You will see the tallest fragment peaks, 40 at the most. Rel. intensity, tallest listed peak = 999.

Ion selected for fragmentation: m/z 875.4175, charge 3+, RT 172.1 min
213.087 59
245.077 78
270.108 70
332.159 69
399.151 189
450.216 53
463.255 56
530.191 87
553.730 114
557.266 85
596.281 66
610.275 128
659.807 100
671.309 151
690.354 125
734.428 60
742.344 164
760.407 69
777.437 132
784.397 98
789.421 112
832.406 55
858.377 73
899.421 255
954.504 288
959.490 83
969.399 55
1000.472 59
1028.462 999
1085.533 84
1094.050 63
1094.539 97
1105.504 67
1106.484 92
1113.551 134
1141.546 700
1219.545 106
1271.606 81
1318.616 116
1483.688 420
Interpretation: RGIDDNLDEIPDGEMPQVDHLVF, probability 0.90
Mods: none
Elemental formula: C113H174N30O40S
Backbone bonds with an ion: 9 of 22
Organism: Homo sapiens
Neutral mass: 2623.231 Da
Annotation:
213.087 59 <PD internal>
245.077 78 <DE internal>
270.108 70 <PDG internal>
332.159 69 <none>
399.151 189 <PDGE internal>
450.216 53 <b8(2+)>
463.255 56 <none>
530.191 87 <PDGEM internal>
553.730 114 <none>
557.266 85 <b5>
596.281 66 <none>
610.275 128 <none>
659.807 100 <none>
671.309 151 <b6>
690.354 125 <PQVDHL internal>
734.428 60 <none>
742.344 164 <y13(2+)>
760.407 69 <none>
777.437 132 <none>
784.397 98 <b7>
789.421 112 <none>
832.406 55 <none>
858.377 73 <none>
899.421 255 <b8>
954.504 288 <y8>
959.490 83 <none>
969.399 55 <none>
1000.472 59 <a9>
1028.462 999 <b9>
1085.533 84 <y9>
1094.050 63 <none>
1094.539 97 <none>
1105.504 67 <none>
1106.484 92 <none>
1113.551 134 <a10>
1141.546 700 <b10>
1219.545 106 <none>
1271.606 81 <y11>
1318.616 116 <none>
1483.688 420 <y13>

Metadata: The origin of the sample is Homo sapiens. Conditions of this sample: material: cell lysate tryptic digest; method: 1D RP UHPLC-MS/MS, 240 min gradient. Fragmentation used: HCD.